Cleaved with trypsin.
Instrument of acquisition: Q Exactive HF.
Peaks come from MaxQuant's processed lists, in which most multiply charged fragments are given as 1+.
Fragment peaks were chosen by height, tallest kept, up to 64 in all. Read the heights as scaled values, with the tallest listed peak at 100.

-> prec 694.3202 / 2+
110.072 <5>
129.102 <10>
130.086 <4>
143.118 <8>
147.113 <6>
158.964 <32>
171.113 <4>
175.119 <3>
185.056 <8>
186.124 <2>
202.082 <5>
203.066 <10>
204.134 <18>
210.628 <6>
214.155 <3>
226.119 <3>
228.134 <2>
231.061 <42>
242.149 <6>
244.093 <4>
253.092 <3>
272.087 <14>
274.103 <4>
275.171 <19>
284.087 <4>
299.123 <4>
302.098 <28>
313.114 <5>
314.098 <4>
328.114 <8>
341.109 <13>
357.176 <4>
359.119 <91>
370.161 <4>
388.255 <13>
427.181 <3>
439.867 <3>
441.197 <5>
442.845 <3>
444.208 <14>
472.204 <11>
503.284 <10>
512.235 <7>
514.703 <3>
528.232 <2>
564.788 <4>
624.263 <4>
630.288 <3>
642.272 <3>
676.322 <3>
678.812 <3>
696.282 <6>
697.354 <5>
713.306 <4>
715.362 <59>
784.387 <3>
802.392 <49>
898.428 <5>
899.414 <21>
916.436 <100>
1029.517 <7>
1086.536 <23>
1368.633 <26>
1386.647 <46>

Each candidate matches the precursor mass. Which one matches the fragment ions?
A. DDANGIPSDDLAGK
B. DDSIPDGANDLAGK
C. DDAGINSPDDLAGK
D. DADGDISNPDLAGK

Option C: DDAGINSPDDLAGK. The b and y ions that match come to 9 for A, 7 for B, 14 for C and 9 for D.

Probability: 99%
Ions assigned:
* 147.11 = y(1) +K
* 204.13 = y(2) +G
* 275.17 = y(3) +A
* 388.26 = y(4) +L
* 503.28 = y(5) +D
* 715.36 = y(7) +PD
* 802.39 = y(8) +S
* 916.44 = y(9) +N
* 1029.52 = y(10) +I
* 1086.54 = y(11) +G
* 231.06 = b(2) +DD
* 302.10 = b(3) +A
* 359.12 = b(4) +G
* 472.20 = b(5) +I
* 129.10 = y(1)-H2O
* 130.09 = y(1)-NH3
* 186.12 = y(2)-H2O
* 697.35 = y(7)-H2O
* 784.39 = y(8)-H2O
* 898.43 = y(9)-H2O
* 899.41 = y(9)-NH3
* 284.09 = b(3)-H2O
* 341.11 = b(4)-H2O
* 203.07 = a(2)
* 274.10 = a(3)
* 444.21 = a(5)
* 143.12 = internal GI-CO
* 171.11 = internal GI
* 202.08 = internal NS
* 228.13 = internal IN
* 242.15 = internal AGI
* 244.09 = internal DAG
* 328.11 = internal PDD
* 357.18 = internal DAGI
* 441.20 = internal PDDL
* 512.24 = internal PDDLA